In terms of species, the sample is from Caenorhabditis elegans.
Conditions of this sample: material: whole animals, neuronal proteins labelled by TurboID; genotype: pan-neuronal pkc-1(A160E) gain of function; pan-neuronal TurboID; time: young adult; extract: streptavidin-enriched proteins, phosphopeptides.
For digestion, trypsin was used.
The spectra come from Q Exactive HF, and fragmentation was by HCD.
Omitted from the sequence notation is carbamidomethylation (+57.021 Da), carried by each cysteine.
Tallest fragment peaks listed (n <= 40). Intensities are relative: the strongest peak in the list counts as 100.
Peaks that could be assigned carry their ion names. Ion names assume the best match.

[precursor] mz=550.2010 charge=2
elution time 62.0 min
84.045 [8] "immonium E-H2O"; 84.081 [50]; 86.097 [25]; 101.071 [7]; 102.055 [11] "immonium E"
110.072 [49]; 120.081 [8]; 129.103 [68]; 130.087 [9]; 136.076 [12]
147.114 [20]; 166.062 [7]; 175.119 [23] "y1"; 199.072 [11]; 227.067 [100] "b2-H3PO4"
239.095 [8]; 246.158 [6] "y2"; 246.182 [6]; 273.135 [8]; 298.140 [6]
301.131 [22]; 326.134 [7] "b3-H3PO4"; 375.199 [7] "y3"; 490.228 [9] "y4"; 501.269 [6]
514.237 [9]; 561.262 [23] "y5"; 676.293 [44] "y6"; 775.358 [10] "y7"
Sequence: [Acetyl]-S[Phospho]DVDADEAR (very high)
Chemical formula: C39H63N12O23P; Mass error: +0.7 ppm; Explained intensity: 43%; Cleavages seen: 7 of 8; From protein: Troponin I 4 (tni-4, O44572); Organism: Caenorhabditis elegans; Measured neutral mass: 1098.387 Da; Order not fixed by the main ion series: S1-D2